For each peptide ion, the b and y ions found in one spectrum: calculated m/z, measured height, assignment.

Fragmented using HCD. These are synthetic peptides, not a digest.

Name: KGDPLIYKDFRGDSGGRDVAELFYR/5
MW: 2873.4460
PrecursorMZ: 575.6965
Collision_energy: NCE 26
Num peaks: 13
175.119 83 y1
301.151 166 b3
398.203 83 b4
502.596 42 b13+++
511.287 208 b5
515.782 291 b9++
615.639 999 y16+++
624.372 125 b6
653.982 291 y17+++
685.347 166 y12++
696.680 208 y18+++
751.035 458 y19+++
788.729 208 y20+++

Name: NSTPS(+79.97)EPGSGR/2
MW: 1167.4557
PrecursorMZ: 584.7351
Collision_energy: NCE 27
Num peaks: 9
175.119 50 y1
202.082 380 b2
303.130 150 b3
433.674 999 y8++
473.247 360 y5
484.198 300 y9++
602.289 50 y6
866.340 490 y8
967.388 90 y9

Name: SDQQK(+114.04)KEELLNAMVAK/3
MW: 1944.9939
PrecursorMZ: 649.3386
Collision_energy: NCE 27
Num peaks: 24
147.113 320 y1
203.066 310 b2
218.150 370 y2
317.218 200 y3
331.125 150 b3
448.259 100 y4
459.183 140 b4
479.733 160 b7++
519.296 180 y5
544.254 290 b8++
600.796 300 b9++
623.347 240 y11++
633.339 999 y6
657.338 120 b10++
744.416 310 y12++
746.423 969 y7
749.878 210 b12++
808.445 190 y13++
815.399 90 b13++
829.416 110 b6
859.507 619 y8
872.475 110 y14++
988.550 220 y9
1200.585 80 b9

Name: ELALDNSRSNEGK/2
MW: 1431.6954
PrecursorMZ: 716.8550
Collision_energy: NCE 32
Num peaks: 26
147.113 170 y1
204.134 603 y2
243.134 848 b2
314.171 603 b3
333.177 94 y3
427.255 19 b4
446.218 245 y8++
447.220 38 y4
503.731 113 y9++
534.252 94 y5
542.282 57 b5
560.273 415 y10++
595.792 961 y11++
652.334 320 y12++
690.353 113 y6
777.385 170 y7
891.428 547 y8
899.458 57 b8
986.490 19 b9
1006.455 999 y9
1100.533 94 b10
1119.539 584 y10
1190.576 679 y11
1229.576 245 b11
1286.597 132 b12
1303.660 19 y12

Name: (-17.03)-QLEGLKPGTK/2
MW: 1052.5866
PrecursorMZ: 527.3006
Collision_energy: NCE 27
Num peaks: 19
147.113 220 y1
225.123 240 b2
248.160 60 y2
305.182 60 y3
322.211 10 y6++
350.721 569 y7++
354.166 160 b3
402.235 999 y4
411.187 709 b4
415.243 440 y8++
471.785 40 y9++
524.271 210 b5
530.330 779 y5
643.414 110 y6
700.435 330 y7
749.419 10 b7
806.441 30 b8
829.478 80 y8
907.488 50 b9